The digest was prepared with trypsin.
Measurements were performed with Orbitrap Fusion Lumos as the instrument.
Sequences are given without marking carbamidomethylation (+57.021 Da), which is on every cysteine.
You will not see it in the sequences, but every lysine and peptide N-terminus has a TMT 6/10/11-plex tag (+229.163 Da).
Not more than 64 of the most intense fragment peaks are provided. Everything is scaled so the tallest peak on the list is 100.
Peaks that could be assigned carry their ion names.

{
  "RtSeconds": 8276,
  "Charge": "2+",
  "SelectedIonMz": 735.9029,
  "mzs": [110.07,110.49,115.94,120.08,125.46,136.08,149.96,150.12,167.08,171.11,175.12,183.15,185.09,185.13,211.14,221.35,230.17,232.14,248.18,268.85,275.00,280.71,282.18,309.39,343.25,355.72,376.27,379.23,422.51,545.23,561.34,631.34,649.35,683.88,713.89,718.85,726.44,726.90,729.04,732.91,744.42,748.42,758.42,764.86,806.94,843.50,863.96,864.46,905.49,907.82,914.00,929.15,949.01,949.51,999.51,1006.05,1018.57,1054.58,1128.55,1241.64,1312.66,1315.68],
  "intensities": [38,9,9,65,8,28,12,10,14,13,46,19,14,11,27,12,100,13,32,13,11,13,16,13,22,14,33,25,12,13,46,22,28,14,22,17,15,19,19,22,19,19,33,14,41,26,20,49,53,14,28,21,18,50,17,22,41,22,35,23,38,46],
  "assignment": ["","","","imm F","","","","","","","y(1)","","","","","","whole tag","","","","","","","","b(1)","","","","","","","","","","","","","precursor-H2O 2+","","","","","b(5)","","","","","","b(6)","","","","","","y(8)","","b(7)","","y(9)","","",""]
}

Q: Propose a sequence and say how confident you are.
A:
* LETGQFLMFR - almost certain, 99%

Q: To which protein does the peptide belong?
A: Ubiquitin-activating enzyme E1 C-terminal domain-containing protein (UBA6, A0ABI7XLC8), residues 239 to 248.

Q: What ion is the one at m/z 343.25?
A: Assignment for m/z 343.25: b(1), i.e. the first residue (L), charge 1+.